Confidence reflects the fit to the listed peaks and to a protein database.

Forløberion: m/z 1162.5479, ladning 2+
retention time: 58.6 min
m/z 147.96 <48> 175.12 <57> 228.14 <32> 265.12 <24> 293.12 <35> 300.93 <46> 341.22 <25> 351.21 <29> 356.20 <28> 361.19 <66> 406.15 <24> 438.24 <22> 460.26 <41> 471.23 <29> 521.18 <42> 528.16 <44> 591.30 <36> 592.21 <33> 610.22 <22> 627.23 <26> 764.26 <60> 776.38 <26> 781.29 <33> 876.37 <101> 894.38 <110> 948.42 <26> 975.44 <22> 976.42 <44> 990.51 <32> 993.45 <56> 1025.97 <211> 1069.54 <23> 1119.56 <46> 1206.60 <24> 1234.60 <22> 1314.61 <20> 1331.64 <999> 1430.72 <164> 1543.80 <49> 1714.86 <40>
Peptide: EYMDAGNLVPDEITNAMVADR
Assignment confidence: high, 99%
Competing matches: nothing close
Mods: none
Molecular formula: C97H154N26O36S2
Error: +15.1 ppm
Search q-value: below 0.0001
Neutral mass: 2323.081 Da
Order not fixed by the main ion series: E1-Y2, M3-A5, G6-N7, I13-T14, N15-A16, A19-D20
Ions assigned: y_1 +R (175.12), y_3 +AD (361.19), y_4 +V (460.26), y_5 +M (591.30), y_7 +NA (776.38), y_9 +IT (990.51), y_10 +E (1119.56), y_11 +D (1234.60), y_12 +P (1331.64), y_13 +V (1430.72), y_14 +L (1543.80), y_16 +GN (1714.86), b_2 +EY (293.12), b_5 +MDA (610.22), b_7 +GN (781.29), b_8 +L (894.38), b_9 +V (993.45), y_12-NH3 (1314.61), b_3-H2O (406.15), b_4-H2O (521.18), b_5-H2O (592.21), b_7-NH3 (764.26), b_8-H2O (876.37), b_9-H2O (975.44), b_9-NH3 (976.42), a_2 (265.12), NL internal (228.14), AGNL internal (356.20)

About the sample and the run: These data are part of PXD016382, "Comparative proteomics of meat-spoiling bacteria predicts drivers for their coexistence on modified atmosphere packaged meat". Conditions of this sample: material: bacterial cells; medium: meat simulation medium; time: exponential growth phase. The protease used was trypsin. Fragmentation: HCD; instrument: Q Exactive HF-X.